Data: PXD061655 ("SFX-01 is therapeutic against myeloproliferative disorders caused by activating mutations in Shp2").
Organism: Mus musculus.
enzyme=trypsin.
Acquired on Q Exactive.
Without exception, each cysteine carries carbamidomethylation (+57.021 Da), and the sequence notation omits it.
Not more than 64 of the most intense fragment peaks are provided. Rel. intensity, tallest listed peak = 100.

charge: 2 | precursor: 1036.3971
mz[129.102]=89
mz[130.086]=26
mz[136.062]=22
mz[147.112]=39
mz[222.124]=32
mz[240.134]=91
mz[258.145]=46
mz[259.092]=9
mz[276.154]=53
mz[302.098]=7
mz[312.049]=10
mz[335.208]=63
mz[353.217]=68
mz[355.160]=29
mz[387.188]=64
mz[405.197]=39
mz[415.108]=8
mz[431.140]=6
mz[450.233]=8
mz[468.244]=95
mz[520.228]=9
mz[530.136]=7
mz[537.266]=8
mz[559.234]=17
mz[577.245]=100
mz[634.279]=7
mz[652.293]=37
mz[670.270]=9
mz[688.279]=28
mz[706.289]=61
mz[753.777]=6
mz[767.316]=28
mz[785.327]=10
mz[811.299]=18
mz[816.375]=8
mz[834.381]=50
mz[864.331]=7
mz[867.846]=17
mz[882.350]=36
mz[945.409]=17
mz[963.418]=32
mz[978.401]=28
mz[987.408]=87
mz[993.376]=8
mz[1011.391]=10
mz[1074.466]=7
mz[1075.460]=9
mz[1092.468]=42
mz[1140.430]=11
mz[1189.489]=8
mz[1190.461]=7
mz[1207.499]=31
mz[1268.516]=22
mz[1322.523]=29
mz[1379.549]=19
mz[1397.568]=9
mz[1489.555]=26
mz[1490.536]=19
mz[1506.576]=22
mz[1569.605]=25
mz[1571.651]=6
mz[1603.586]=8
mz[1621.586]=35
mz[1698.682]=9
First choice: [Gln->pyro-Glu]-QKIDS[Phospho]DDDEEKEGDEEK
Match confidence: 99%
Formula: C79H123N20O43P | Calculated mass: 2070.7790 Da | Precursor error: +0.3 ppm | Intensity explained: 87% | Bond coverage: 14 of 16 | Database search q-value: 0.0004 | Protein match: Protein IWS1 homolog (Iws1, Q8C1D8) | Protein positions: 317-333 | Measured neutral mass: 2070.780 Da
Annotated peaks:
147.112 → y1
276.154 → y2
405.197 → y3
520.228 → y4
577.245 → y5
706.289 → y6
834.381 → y7
963.418 → y8
1092.468 → y9
1207.499 → y10
1322.523 → y11
240.134 → b2
353.217 → b3
468.244 → b4
129.102 → y1-H2O
130.086 → y1-NH3
258.145 → y2-H2O
387.188 → y3-H2O
559.234 → y5-H2O
688.279 → y6-H2O
816.375 → y7-H2O
945.409 → y8-H2O
1074.466 → y9-H2O
1189.489 → y10-H2O
1190.461 → y10-NH3
1506.576 → y13-H3PO4
1621.586 → y14-H3PO4
811.299 → y14-H3PO4^2+
867.846 → y15-H3PO4^2+
222.124 → b2-H2O
335.208 → b3-H2O
450.233 → b4-H2O
537.266 → b5-H3PO4
652.293 → b6-H3PO4
767.316 → b7-H3PO4
882.350 → b8-H3PO4
1011.391 → b9-H3PO4
1140.430 → b10-H3PO4
1268.516 → b11-H3PO4
1397.568 → b12-H3PO4
1569.605 → b14-H3PO4
987.408 → prec-H3PO4^2+
259.092 → int. EE
302.098 → int. EGD
431.140 → int. EGDE
1075.460 → y9-H2O 13C